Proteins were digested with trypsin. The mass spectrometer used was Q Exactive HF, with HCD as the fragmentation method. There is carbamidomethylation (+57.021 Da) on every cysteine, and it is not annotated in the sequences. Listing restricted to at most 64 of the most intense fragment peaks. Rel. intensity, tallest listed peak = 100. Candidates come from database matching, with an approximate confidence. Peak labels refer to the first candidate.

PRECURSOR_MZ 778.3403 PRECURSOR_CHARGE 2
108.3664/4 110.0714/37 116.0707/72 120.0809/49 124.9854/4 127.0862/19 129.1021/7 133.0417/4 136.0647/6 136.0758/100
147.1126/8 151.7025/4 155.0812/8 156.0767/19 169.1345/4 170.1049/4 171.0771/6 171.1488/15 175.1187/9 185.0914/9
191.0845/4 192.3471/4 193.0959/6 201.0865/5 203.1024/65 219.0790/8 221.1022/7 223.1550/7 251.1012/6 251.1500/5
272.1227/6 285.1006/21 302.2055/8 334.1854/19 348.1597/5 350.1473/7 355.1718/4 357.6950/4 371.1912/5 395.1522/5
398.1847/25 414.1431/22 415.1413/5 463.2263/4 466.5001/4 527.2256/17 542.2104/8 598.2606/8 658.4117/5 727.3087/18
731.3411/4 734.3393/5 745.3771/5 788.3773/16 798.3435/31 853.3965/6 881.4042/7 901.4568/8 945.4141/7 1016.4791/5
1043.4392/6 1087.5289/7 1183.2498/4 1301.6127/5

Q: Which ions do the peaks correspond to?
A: [(116.0707, "y1 +P"), (203.1024, "y2 +S"), (285.1006, "b2 +M[+15.9949]H"), (414.1431, "b3 +E"), (527.2256, "b4 +I"), (598.2606, "b5 +A"), (727.3087, "b6 +E"), (798.3435, "b7 +A"), (945.4141, "b8 +F"), (185.0914, "y2-H2O"), (348.1597, "y3-H2O"), (221.1022, "b2-CH4SO"), (350.1473, "b3-CH4SO"), (463.2263, "b4-CH4SO"), (201.0865, "internal-AE"), (251.1012, "internal-YS"), (272.1227, "internal-AEA"), (395.1522, "internal-SGYS"), (110.0714, "immonium H"), (120.0809, "immonium F"), (136.0758, "immonium Y")]

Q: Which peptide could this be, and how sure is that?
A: M[+15.9949]HEIAEAFTSGYSP
ID confidence: 99%

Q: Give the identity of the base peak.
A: m/z 136.0758: immonium Y, the immonium ion of tyrosine.

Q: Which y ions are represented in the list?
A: y1 and y2.

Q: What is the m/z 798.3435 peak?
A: What appears at m/z 798.3435 is b7, namely the first 7 residues (MHEIAEA), charge 1+.